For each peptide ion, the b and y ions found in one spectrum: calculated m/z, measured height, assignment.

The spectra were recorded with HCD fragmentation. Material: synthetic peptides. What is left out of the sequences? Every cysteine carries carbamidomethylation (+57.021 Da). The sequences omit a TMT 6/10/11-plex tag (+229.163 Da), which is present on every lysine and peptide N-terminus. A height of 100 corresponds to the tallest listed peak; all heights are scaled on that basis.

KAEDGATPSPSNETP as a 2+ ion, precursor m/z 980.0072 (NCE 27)
116.071,1.0 y1
217.118,3.0 y2
566.324,1.0 b7++
587.428,1.0 b1
644.289,11.0 y6
658.367,5.0 b9++
750.409,4.0 b11++
787.508,2.0 b3
807.430,8.0 b12++
828.373,16.0 y8
871.952,44.0 b13++
902.535,16.0 b4
922.476,100.0 b14++
929.421,3.0 y9
1030.593,5.0 b6
1057.480,4.0 y11
1131.641,20.0 b7
1315.726,10.0 b9

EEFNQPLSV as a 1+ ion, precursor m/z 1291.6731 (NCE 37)
205.118,5.0 y2
359.213,56.0 b1
415.255,7.0 y4
488.255,99.0 b2
635.324,53.0 b3
749.367,100.0 b4
877.425,66.0 b5
974.478,7.0 b6
1087.562,4.0 b7

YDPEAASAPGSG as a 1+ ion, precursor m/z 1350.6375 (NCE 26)
317.146,2.0 y4
393.234,3.0 b1
508.260,53.0 b2
734.356,12.0 b4
805.393,16.0 b5
843.384,11.0 y10
876.430,27.0 b6
958.411,1.0 y11
963.462,32.0 b7
1034.499,100.0 b8
1131.552,2.0 b9
1188.573,4.0 b10
1275.605,7.0 b11

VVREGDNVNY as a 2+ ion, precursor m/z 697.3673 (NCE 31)
182.081,6.0 y1
296.124,12.0 y2
329.239,10.0 b1
385.740,2.0 b5++
395.193,1.0 y3
428.307,9.0 b2
443.253,98.0 b6++
500.275,40.0 b7++
549.809,28.0 b8++
584.408,2.0 b3
606.830,100.0 b9++
713.451,2.0 b4
770.472,2.0 b5
885.499,13.0 b6
966.428,3.0 y8
999.542,16.0 b7
1065.496,15.0 y9
1098.610,14.0 b8
1212.653,6.0 b9

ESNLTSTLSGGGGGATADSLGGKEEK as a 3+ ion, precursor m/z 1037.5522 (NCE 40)
359.213,49.0 b1
376.276,48.0 y1
446.245,29.0 b2
496.313,7.0 y4++
505.318,29.0 y2
524.824,9.0 y5++
553.335,20.0 y6++
560.288,100.0 b3
609.877,11.0 y7++
634.361,24.0 y3
653.393,75.0 y8++
673.372,75.0 b4
710.906,8.0 y9++
746.425,23.0 y10++
774.419,61.0 b5
796.948,10.0 y11++
832.467,5.0 y12++
860.978,5.0 y13++
861.452,46.0 b6
889.488,6.0 y14++
917.999,4.0 y15++
946.510,12.0 y16++
962.499,48.0 b7
975.021,9.0 y17++
991.619,10.0 y4
1018.537,10.0 y18++
1048.640,17.0 y5
1075.079,5.0 y19++
1075.583,33.0 b8
1105.662,51.0 y6
1162.615,20.0 b9
1218.746,10.0 y7
1276.658,9.0 b11
1305.778,28.0 y8
1333.680,8.0 b12
1390.701,4.0 b13
1420.805,11.0 y9
1447.723,6.0 b14
1491.842,11.0 y10
1518.760,4.0 b15
1592.890,6.0 y11
1805.871,3.0 b18

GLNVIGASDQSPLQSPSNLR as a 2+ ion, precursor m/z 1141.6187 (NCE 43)
175.119,20.0 y1
287.192,37.0 b1
288.203,6.0 y2
400.276,29.0 b2
514.319,100.0 b3
586.331,13.0 y5
613.387,43.0 b4
673.363,12.0 y6
726.471,21.0 b5
783.493,14.0 b6
801.421,4.0 y7
854.530,7.0 b7
941.562,2.0 b8
1011.558,13.0 y9
1056.589,8.0 b9
1098.590,5.0 y10
1184.647,3.0 b10
1226.649,22.0 y11
1271.679,2.0 b11
1428.708,3.0 y13
1556.766,7.0 y15
1669.850,3.0 y16

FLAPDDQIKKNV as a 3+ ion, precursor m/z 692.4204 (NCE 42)
377.239,100.0 b1
473.826,5.0 y4++
490.323,86.0 b2
530.368,7.0 y5++
561.360,80.0 b3
589.387,23.0 y3
594.397,26.0 y6++
651.911,19.0 y7++
709.424,4.0 y8++
743.937,6.0 b9++
757.951,24.0 y9++
773.440,16.0 b5
793.469,12.0 y10++
850.011,6.0 y11++
888.466,25.0 b6
946.645,11.0 y4
1016.525,9.0 b7
1059.729,2.0 y5
1129.609,6.0 b8
1187.788,2.0 y6
1302.815,2.0 y7
1514.894,5.0 y9
1699.015,1.0 y11

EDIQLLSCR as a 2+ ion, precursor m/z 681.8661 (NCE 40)
175.119,47.0 y1
335.150,12.0 y2
359.213,24.0 b1
422.182,14.0 y3
474.240,100.0 b2
535.266,10.0 y4
587.324,37.0 b3
648.350,8.0 y5
715.382,69.0 b4
776.408,8.0 y6
828.466,26.0 b5
889.492,31.0 y7
941.551,5.0 b6
1004.519,9.0 y8
1028.583,2.0 b7

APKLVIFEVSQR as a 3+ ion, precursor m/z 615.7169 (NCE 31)
175.119,25.0 y1
301.207,38.0 b1
303.178,2.0 y2
378.263,7.0 b3++
390.210,5.0 y3
434.805,20.0 b4++
484.339,65.0 b5++
489.278,29.0 y4
540.881,41.0 b6++
614.415,21.0 b7++
618.321,8.0 y5
678.936,80.0 b8++
728.471,30.0 b9++
765.389,24.0 y6
771.987,20.0 b10++
772.972,100.0 y11++
836.016,14.0 b11++
878.473,26.0 y7
967.670,2.0 b5
977.541,13.0 y8
1090.625,5.0 y9

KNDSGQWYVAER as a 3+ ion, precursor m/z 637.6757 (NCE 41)
175.119,82.0 y1
294.218,6.0 b1++
304.162,5.0 y2
351.239,4.0 b2++
375.199,14.0 y3
408.753,85.0 b3++
452.269,9.0 b4++
474.267,18.0 y4
480.779,17.0 b5++
544.809,100.0 b6++
587.428,3.0 b1
637.330,38.0 y5
637.848,51.0 b7++
701.471,1.0 b2
719.380,26.0 b8++
768.914,5.0 b9++
804.433,4.0 b10++
816.498,7.0 b3
823.410,19.0 y6
868.954,10.0 b11++
903.530,4.0 b4
951.468,5.0 y7
960.551,6.0 b5
1008.490,13.0 y8
1088.610,16.0 b6
1095.522,47.0 y9
1210.549,7.0 y10
1274.689,2.0 b7
1324.592,11.0 y11